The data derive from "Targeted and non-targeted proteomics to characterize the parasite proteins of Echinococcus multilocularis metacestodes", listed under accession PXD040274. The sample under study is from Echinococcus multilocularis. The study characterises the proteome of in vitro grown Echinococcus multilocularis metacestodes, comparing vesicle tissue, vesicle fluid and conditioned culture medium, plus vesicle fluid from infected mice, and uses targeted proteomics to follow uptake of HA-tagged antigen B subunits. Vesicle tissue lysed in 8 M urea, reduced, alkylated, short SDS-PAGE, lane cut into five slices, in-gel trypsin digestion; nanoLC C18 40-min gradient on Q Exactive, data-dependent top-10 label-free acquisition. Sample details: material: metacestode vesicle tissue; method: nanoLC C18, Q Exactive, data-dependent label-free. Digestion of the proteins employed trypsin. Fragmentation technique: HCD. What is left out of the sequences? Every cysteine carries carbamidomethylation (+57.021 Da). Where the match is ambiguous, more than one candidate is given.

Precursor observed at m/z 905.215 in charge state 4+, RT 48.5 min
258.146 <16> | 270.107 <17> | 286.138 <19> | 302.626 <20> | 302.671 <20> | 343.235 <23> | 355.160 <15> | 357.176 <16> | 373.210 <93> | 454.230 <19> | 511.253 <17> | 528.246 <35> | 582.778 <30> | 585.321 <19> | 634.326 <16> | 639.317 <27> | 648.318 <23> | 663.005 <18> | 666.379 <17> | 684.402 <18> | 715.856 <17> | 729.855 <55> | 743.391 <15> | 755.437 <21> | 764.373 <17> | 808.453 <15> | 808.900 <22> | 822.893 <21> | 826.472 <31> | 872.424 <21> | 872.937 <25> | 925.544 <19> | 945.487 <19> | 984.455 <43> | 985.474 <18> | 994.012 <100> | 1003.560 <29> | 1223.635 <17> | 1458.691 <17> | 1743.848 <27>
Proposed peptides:
  EKDVIVAAVDATANSFPPAFDVHGYPTIYWVPK	0.90
Calculated mass: 3616.8242 Da
Share of listed intensity explained: 47%
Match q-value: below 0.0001
Residues whose order the peaks leave open: E1-K2, D3-I5, D10-F16, P18-H23, G24-Y25, P26-W30, V31-K33
Identified fragments: {"b2": 258.146, "internal-AVD": 286.138, "y3": 343.235, "b3-H2O": 355.160, "internal-AAVD": 357.176, "b4-H2O": 454.230, "internal-PPAFD": 528.246, "b5": 585.321, "y17+++": 663.005, "b6-H2O": 666.379, "b6": 684.402, "b7": 755.437, "b8-H2O": 808.453, "b8": 826.472, "b25+++": 872.424, "b9": 925.544, "y16++": 945.487, "y17++": 994.012, "y8": 1003.560, "y10": 1223.635}